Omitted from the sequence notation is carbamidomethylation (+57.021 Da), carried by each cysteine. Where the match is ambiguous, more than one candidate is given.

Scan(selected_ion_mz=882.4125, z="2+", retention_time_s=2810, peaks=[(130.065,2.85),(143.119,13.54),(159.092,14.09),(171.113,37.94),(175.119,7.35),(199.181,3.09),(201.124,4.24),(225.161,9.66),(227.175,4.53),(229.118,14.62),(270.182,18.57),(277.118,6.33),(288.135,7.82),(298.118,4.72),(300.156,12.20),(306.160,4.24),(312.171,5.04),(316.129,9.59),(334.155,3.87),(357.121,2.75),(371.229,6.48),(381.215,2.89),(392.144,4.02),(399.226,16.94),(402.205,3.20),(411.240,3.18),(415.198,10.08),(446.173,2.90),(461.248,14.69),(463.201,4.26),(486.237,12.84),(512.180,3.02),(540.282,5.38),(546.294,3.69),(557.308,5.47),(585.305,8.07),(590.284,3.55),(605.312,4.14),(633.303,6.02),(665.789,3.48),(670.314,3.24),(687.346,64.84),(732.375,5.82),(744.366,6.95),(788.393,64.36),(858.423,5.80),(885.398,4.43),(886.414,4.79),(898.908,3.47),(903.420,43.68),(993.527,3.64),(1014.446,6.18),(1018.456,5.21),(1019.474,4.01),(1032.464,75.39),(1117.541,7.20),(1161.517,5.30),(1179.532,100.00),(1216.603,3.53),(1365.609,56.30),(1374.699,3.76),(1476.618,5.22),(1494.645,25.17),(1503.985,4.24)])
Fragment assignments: 175.119: y1 +R | 461.248: y4 +SQA | 687.346: y6 +PE | 788.393: y7 +T | 903.420: y8 +D | 1032.464: y9 +E | 1179.532: y10 +F | 1365.609: y11 +W | 1494.645: y12 +E | 171.113: b2 +VA | 270.182: b3 +V | 399.226: b4 +E | 585.305: b5 +W | 732.375: b6 +F | 670.314: y6-NH3 | 1014.446: y9-H2O | 1161.517: y10-H2O | 381.215: b4-H2O | 143.119: a2 | 371.229: a4 | 557.308: a5 | 201.124: int VE-CO | 229.118: int VE | 277.118: int FE | 288.135: int EW-CO | 298.118: int EW-H2O | 300.156: int AVE | 306.160: int WF-CO | 316.129: int EW | 334.155: int WF | 392.144: int FED | 415.198: int VEW | 463.201: int EWF | 486.237: int AVEW | 159.092: immonium W
Best hit: VAVEWFEDTPESQAR, secure, 99%
Modifications: none; Molecular formula: C78H114N20O27; Calculated mass: 1762.8162 Da; Precursor mass error: -3.3 ppm; Backbone bonds with an ion: 10 of 14; Protein match: Mitotic checkpoint protein BUB3 (FUG_LOCUS356206, A0A2H3FGJ2); Protein positions: 219-233; Organism: Gibberella zeae; Residues whose order the peaks leave open: V1-A2, P10-E11, S12-A14

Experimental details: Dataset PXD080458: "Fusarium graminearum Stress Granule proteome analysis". The sample was taken from Fusarium graminearum. Sample conditions: extract: stress granule-enriched fraction. Enzymatic digestion was performed using trypsin. Analysis was carried out on Q Exactive.